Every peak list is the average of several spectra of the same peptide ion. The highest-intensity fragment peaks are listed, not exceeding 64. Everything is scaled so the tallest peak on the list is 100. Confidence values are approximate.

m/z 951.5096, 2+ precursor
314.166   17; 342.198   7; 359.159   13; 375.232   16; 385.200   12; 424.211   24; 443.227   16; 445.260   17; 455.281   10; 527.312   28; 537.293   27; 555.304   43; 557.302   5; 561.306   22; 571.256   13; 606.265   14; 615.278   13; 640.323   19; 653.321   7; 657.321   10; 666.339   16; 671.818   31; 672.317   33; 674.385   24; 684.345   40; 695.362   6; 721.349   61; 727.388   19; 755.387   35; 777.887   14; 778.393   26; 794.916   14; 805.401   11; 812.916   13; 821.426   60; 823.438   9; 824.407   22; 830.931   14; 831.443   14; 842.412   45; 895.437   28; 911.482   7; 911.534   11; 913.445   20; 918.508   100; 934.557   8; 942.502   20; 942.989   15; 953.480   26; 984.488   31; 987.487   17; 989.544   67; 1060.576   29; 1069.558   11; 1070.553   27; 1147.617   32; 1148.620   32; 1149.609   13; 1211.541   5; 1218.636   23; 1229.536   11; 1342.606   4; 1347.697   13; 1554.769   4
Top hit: ELAAGLEASAAPFLWSLR
Reliability: 99%
Formula: C88H136N22O25
Calculated monoisotopic mass: 1901.0047 Da
Protein: Anthocyanidin 3-O-glucosyltransferase (BZ1, P16165)
Location: 308-325
Order taken from the database: E1-A3, G5-L6, P12-F13, S16-R18
Explained peaks:
y3 +SLR	375.232
y4 +W	561.306
y5 +L	674.385
y7 +PF	918.508
y8 +A	989.544
y9 +A	1060.576
y10 +S	1147.617
y11 +A	1218.636
y12 +E	1347.697
y15^2 +AGL	794.916
b3 +ELA	314.166
b4 +A	385.200
b6 +GL	555.304
b7 +E	684.345
b8 +A	755.387
b9 +S	842.412
b10 +A	913.445
b11 +A	984.488
y16-H2O^2	821.426
b5-H2O	424.211
b6-H2O	537.293
b7-H2O	666.339
b9-H2O	824.407
b10-H2O	895.437
a6	527.312
a8	727.388
precursor-H2O^2	942.502
precursor-NH3^2	942.989
y10 M+1	1148.620
y10 M+2	1149.609

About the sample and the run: The sample under study is from Zea mays. Precursors were fragmented using CID.